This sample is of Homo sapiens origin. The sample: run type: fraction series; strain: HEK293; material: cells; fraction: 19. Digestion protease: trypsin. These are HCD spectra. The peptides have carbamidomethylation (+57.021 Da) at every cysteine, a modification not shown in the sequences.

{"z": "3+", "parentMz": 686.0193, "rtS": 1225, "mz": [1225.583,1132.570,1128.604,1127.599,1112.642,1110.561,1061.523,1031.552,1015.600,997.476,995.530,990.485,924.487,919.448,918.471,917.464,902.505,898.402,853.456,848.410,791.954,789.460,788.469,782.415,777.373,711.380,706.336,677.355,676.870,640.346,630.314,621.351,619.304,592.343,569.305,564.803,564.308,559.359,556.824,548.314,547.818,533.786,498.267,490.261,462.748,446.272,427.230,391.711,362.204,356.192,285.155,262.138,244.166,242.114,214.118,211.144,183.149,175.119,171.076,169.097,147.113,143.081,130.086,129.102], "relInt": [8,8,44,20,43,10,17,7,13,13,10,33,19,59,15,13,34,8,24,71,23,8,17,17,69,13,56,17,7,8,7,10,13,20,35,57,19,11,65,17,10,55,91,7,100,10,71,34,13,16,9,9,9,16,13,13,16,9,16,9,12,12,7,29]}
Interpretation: LAQQQAAAAAAAAAAASQ(+0.98)QGSAK
Confidence: 0.90
Competing matches: LAQQQAAAAAAAAAAASQQ(+0.98)GSAK 0.10
Molecular formula: C84H142N28O32 | Calculated mass: 2055.0345 Da | Intensity explained: 35% | Bonds covered: 16 of 22 | Protein match: F-box-like/WD repeat-containing protein TBL1XR1 (TBL1XR1, Q9BZK7) | Protein positions: 103-125 | Residues the ladder does not order: L1-Q5, G20-A22
Assignments (best match):
- y1-H2O, 129.102
- y1-NH3, 130.086
- y1, 147.113
- int AAA, 214.118
- int AAAA, 285.155
- y4, 362.204
- y5, 490.261
- b5, 569.305
- y6, 619.304
- b6, 640.346
- y7, 706.336
- b7, 711.380
- y8, 777.373
- b8, 782.415
- y9, 848.410
- b9, 853.456
- y10, 919.448
- b10, 924.487
- y11, 990.485
- b11, 995.530
- y12, 1061.523
- y13, 1132.570